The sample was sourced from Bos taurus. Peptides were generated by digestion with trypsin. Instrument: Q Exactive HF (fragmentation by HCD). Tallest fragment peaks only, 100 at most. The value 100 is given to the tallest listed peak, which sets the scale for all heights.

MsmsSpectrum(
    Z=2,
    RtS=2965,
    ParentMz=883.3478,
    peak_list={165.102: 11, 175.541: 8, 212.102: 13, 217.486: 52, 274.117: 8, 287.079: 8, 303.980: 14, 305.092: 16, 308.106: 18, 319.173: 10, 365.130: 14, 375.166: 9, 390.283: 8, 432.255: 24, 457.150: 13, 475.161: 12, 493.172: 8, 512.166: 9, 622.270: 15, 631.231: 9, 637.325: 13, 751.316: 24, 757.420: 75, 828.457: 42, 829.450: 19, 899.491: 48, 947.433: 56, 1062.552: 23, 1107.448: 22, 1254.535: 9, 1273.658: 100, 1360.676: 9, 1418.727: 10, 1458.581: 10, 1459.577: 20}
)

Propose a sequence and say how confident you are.
* FC(cam)GM(ox)FC(cam)PVEGSSEN(deam)K	90%

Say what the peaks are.
y6	622.27
y7	751.32
y9	947.43
y10	1107.45
y11	1254.54
y13	1458.58
b2	308.11
b3	365.13
b4	512.17